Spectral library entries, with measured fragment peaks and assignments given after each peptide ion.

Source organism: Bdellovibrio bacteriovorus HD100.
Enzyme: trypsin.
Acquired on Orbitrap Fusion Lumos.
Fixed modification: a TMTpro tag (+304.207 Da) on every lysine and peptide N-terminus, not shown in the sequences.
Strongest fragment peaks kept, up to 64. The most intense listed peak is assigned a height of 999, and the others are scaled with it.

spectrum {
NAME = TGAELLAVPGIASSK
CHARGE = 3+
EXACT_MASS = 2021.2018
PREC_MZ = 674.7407
M/Z;rel_int;label
1059.634;234;b8
1031.635;32;a8
963.578;648;y7
960.567;543;b7
959.568;24;
945.566;42;y7-H2O
942.559;11;b7-H2O
932.566;12;a7
927.556;26;
889.529;286;b6
888.528;16;
869.472;22;
866.525;115;y6
865.525;13;
861.535;22;a6
810.413;13;
809.508;43;y5
776.446;999;b5
775.445;48;
768.423;34;
766.462;12;
758.432;15;b5-H2O
748.450;34;a5
731.436;106;
711.402;12;
696.420;385;y4
663.362;671;b4
662.357;40;
635.366;27;a4
625.383;424;y3
607.373;25;y3-H2O
603.378;35;
589.362;18;
580.361;19;
538.351;255;y2
534.320;61;b3
531.827;19;y8^2+
490.294;25;
482.292;336;y7^2+
480.787;101;
473.289;41;y7-H2O^2+
451.319;196;y1
445.268;284;b2-H2O
444.769;26;
426.233;24;int PGIAS
388.727;402;
388.287;25;
388.225;22;
366.222;21;
339.202;83;int PGIA
332.185;54;
323.198;27;
311.207;36;
305.215;30;whole tag
292.165;10;
276.165;20;
268.165;156;int AVP
240.170;56;
233.179;13;
230.170;24;
226.826;123;
226.810;26;
155.081;129;int PG
}
Match confidence: 0.99

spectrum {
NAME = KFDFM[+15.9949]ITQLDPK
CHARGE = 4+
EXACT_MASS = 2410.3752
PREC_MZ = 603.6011
M/Z;rel_int;label
2464.262;50;
2339.211;49;
1204.536;44;
1033.570;60;
818.458;51;b8^2+
786.456;64;
754.428;127;b7^2+
752.423;151;
748.431;117;
745.419;72;b7-H2O^2+
713.420;161;
703.901;158;b6^2+
666.409;86;
663.397;91;y3
647.359;727;b5^2+
635.347;87;
619.406;77;
615.359;206;
590.367;58;
573.842;820;b4^2+
562.347;56;
559.845;58;
548.371;999;y2
503.286;133;
500.308;534;b3^2+
481.956;88;
477.133;55;
475.950;135;
475.320;83;
451.318;384;y1
438.940;68;
418.298;50;
388.286;54;
374.718;44;
305.213;95;whole tag
274.689;367;y2^2+
252.293;38;
236.770;35;
230.169;47;
230.113;77;int TQ
227.439;38;
226.822;736;
}
Match confidence: 0.99

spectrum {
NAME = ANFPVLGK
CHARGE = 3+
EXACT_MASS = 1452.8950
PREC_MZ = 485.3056
M/Z;rel_int;label
833.482;140;b5
832.485;10;
805.486;51;a5
734.414;29;b4
720.491;73;y4
637.361;999;b3
636.359;45;
634.334;16;
621.424;407;y3
620.424;20;
609.366;251;a3
580.362;41;
565.775;13;
562.349;19;
556.769;19;
546.769;11;
543.756;10;
519.308;18;
508.340;668;y2
507.337;27;
490.293;606;b2
489.291;22;
462.298;24;a2
451.318;195;y1
450.316;13;
420.241;58;
391.700;14;
388.287;22;
376.250;88;b1
367.710;20;
348.256;18;a1
319.184;21;
305.214;61;whole tag
305.191;15;
281.678;11;
233.180;20;
230.170;28;
226.828;51;
226.813;27;
169.133;73;
120.080;188;imm. F
}
Match confidence: 0.99